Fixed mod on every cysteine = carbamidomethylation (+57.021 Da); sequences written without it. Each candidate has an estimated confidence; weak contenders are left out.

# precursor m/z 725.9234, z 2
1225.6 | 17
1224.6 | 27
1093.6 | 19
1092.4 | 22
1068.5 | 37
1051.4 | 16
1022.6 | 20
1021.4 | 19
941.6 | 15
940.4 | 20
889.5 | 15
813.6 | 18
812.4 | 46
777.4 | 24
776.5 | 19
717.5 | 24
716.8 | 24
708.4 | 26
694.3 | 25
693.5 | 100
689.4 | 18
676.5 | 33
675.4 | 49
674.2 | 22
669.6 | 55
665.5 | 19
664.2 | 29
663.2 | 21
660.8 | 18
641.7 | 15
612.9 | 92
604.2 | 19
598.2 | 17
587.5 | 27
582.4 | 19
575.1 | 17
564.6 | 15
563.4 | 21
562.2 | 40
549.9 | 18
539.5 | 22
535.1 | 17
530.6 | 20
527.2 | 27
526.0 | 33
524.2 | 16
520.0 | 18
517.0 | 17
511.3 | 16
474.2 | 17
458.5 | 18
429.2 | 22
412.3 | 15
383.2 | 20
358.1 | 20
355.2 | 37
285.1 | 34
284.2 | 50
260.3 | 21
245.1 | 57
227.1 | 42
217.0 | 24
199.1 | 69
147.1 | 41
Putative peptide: LLGVQQHLSNTLK
Match confidence: 99%
Error: +1.3 ppm | Cleavages seen: 10 of 12 | From protein: Cytospin-A (SPECC1L, Q69YQ0) | Protein's organism: Homo sapiens | Neutral mass: 1449.832 Da | Specificity: one end was not made by the enzyme | Residues the ladder does not order: S9-T11
Matched peaks: y(1) = 147.1 | a(2) = 199.1 | b(2) = 227.1 | y(2) = 260.3 | b(3) = 284.2 | b(4) = 383.2 | b(5) = 511.3 | y(5) = 562.2 | y(11)^2 = 612.9 | y(12)^2 = 669.6 | y(6) = 675.4 | precursor-18^2 = 716.8 | b(7) = 776.5 | y(7) = 812.4 | y(7)+i = 813.6 | b(8) = 889.5 | y(8) = 940.4 | y(8)+i = 941.6 | y(9) = 1068.5 | y(11) = 1224.6 | y(11)+i = 1225.6

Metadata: The sample was prepared from Homo sapiens. The peptides come from proteins digested with trypsin. These are HCD spectra acquired on Orbitrap Fusion. Fragment tolerance: 0.5 m/z.